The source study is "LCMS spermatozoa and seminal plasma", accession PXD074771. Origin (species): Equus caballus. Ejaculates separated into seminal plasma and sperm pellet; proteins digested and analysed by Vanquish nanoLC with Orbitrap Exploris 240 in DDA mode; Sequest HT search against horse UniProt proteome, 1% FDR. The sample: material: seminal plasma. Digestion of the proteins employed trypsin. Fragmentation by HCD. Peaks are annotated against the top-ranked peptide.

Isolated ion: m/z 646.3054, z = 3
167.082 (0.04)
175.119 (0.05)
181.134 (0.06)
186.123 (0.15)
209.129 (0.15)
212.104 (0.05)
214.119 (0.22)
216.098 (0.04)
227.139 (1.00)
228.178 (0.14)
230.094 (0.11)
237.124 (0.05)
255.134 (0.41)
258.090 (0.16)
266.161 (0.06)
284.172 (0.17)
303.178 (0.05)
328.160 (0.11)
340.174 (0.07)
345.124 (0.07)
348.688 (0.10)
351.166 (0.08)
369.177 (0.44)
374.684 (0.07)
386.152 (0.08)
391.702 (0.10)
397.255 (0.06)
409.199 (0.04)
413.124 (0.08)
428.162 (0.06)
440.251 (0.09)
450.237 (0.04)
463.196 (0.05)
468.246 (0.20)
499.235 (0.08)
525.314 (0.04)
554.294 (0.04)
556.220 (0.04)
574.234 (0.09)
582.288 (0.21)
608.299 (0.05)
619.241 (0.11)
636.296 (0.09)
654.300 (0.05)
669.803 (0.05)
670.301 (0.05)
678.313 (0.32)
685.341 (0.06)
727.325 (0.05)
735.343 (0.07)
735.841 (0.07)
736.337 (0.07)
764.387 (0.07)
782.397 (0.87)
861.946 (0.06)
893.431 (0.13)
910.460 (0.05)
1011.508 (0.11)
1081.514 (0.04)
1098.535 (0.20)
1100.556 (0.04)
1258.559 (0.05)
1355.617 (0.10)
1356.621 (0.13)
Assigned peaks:
- internal-VN-CO, 186.12
- internal-NP, 212.10
- internal-VN, 214.12
- a2, 227.14
- internal-PC[Carbamidomethyl]-CO, 230.09
- b2-H2O, 237.12
- b2, 255.13
- internal-PC[Carbamidomethyl], 258.09
- y2-H2O, 266.16
- y2, 284.17
- internal-NVN, 328.16
- internal-PC[Carbamidomethyl]S, 345.12
- b3-H2O, 351.17
- b3, 369.18
- internal-QPC[Carbamidomethyl], 386.15
- y6^2, 391.70
- y3, 397.26
- a4, 440.25
- b4-H2O, 450.24
- b4, 468.25
- internal-PC[Carbamidomethyl]QL, 499.24
- y4, 525.31
- a5, 554.29
- b5, 582.29
- internal-PC[Carbamidomethyl]QLH, 636.30
- y11-NH3^2, 669.80
- y11-NH3^2 13C, 670.30
- y11^2, 678.31
- y5, 685.34
- y6, 782.40
- y7-NH3, 893.43
- y7, 910.46
- y8, 1011.51
- y9-NH3, 1081.51
- y9, 1098.54
- y10, 1258.56
- y11, 1355.62
- y11 13C, 1356.62
Proposed peptide: [Delta:H(2)C(2)]-EVNVNPC[Carbamidomethyl]STQPC[Carbamidomethyl]QLHK (confidence 90%)
PTMs: an acetaldehyde adduct on the N-terminus, carbamidomethylation on C7 and carbamidomethylation on C12
Precursor error: +0.6 ppm
Intensity explained: 78%
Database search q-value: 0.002
Stretches of unproven order: E1-V2, H15-K16